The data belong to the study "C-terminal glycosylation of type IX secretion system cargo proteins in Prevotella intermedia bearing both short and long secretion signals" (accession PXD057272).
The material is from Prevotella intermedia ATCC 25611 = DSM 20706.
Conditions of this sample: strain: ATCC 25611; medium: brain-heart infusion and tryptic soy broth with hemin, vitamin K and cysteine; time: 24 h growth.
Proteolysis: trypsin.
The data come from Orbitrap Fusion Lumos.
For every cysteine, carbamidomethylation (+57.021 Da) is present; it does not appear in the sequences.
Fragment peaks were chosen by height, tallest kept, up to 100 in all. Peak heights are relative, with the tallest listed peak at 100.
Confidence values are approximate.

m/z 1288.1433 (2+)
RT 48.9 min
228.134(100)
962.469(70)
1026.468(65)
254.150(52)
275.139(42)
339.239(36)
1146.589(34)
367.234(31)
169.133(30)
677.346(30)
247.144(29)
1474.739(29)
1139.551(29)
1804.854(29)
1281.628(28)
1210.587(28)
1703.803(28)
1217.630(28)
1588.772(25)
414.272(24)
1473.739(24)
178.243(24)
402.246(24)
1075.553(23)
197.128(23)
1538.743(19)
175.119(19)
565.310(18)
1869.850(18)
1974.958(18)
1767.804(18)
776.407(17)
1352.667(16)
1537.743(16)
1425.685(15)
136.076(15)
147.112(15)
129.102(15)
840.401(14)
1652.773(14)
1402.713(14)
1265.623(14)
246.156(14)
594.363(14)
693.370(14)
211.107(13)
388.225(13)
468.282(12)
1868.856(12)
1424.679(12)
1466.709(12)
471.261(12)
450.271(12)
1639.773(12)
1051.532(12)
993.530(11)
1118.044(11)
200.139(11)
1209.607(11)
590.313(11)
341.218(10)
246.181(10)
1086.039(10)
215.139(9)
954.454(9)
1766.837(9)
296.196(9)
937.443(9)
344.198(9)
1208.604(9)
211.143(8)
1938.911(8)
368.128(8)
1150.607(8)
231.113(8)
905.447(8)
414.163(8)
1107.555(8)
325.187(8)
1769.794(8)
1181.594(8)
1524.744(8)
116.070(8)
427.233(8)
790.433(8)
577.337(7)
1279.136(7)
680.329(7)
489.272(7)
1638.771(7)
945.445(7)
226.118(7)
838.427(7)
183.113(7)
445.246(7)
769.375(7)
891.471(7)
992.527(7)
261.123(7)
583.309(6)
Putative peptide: LNIPVGLTNDANAAAIGEM(ox)QYGVAR with an M+1 precursor 50%; or LDIPVGLTNDANAAAIGEM(ox)QYGVAR 35%
More than one peptide fits the precursor and some of the fragments.
Ions assigned (first sequence): immonium Y at 136.08, y1 at 175.12, a2 at 200.14, b2-17 at 211.11, b2 at 228.13, y2 at 246.16, PVG internal at 254.15, NIP internal at 325.19, b3 at 341.22, IPVG internal at 367.23, y4 at 402.25, PVGLT internal at 468.28, y5 at 565.31, b6-17 at 577.34, b6 at 594.36, y6 at 693.37, y15^2+ at 769.38, y7-64 at 776.41, y7 at 840.40, y8-64 at 905.45, y9-64 at 962.47, y9 at 1026.47, y10-64 at 1075.55, y10 at 1139.55, y11-64 at 1146.59, y11 at 1210.59, y12-64 at 1217.63, parent-17^2+ at 1279.14, y12 at 1281.63, y13 at 1352.67, y14-64 at 1402.71, y14 at 1466.71, y15-64 at 1473.74, y15-64 isotope at 1474.74, y15 at 1537.74, y15 isotope at 1538.74, y16-64 at 1588.77, y16 at 1652.77